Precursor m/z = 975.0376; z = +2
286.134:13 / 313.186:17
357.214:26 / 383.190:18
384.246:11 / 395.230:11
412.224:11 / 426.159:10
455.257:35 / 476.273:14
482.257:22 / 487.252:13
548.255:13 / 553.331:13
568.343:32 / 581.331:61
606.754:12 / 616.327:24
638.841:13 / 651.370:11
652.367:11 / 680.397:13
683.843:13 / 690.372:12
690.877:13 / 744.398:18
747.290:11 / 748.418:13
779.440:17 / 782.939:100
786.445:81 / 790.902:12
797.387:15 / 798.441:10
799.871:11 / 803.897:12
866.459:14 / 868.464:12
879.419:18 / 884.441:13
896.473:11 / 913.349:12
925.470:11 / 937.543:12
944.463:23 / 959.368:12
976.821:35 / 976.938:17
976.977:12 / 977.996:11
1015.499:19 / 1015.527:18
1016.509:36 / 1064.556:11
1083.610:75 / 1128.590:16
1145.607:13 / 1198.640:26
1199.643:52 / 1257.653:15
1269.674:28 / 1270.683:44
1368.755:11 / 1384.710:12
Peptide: LGDVPVVADPTVPNVTVTR
Reliability: confident
Mods: none; Calculated mass: 1948.0629 Da; Precursor error: -1.2 ppm; Explained intensity: 42%; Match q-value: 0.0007; Source protein: Rho GDP-dissociation inhibitor 2 (Arhgdib, Q61599); Position in protein: 52-70; Observed mass: 1948.061 Da; Order not shown by the fragments: L1-V4, P10-T11, P13-V15, T16-R19
Explained peaks: [(476.273, "y4"), (786.445, "y7"), (1083.610, "y10"), (1198.640, "y11"), (1269.674, "y12"), (1368.755, "y13"), (782.939, "y15²⁺"), (482.257, "b5"), (581.331, "b6"), (680.397, "b7"), (866.459, "b9"), (1064.556, "b11"), (1145.607, "b12-H2O"), (553.331, "a6"), (383.190, "VADP internal"), (395.230, "PTVP internal"), (1270.683, "y12 M+1")]

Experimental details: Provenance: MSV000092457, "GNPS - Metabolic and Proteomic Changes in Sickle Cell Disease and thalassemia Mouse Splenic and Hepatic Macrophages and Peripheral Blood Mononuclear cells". The biological material was derived from Mus musculus. The protease used was trypsin. Spectra from timsTOF Pro 2.